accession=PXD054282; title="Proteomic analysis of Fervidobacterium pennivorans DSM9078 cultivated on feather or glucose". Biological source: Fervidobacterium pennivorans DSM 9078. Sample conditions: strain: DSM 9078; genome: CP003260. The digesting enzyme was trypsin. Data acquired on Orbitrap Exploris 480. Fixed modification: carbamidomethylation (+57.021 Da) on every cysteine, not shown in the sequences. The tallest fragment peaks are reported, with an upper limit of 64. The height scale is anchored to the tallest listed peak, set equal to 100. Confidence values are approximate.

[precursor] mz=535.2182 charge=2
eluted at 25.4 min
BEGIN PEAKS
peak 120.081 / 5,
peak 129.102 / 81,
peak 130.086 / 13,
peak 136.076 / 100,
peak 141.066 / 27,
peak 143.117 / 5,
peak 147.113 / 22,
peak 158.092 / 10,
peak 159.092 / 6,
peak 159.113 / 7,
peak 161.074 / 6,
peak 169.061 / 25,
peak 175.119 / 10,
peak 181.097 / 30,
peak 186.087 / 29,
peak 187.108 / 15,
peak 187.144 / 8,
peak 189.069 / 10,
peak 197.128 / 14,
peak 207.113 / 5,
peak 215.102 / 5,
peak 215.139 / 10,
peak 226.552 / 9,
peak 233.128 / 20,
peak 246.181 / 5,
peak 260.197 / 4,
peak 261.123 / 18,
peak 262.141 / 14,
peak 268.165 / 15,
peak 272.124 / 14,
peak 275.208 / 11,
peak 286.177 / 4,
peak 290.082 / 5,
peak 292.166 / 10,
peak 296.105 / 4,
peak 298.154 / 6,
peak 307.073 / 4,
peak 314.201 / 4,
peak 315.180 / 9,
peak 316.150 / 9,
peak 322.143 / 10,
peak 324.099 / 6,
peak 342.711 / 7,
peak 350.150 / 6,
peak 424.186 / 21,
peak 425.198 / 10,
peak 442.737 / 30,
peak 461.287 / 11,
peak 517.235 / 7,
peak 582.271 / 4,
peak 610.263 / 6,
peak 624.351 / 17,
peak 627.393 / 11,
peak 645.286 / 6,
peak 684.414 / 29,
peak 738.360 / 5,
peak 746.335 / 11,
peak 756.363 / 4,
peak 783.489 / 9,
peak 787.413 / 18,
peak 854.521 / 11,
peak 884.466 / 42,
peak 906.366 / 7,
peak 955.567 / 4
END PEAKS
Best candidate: YCTGYYKD (more likely than not, 75%)
Neutral mass: 1068.422 Da
Assigned peaks: Imm-Y 136.076; y2 262.141; a2 296.105; b2 324.099; y3 425.198; y5 645.286; y6 746.335; y7 906.366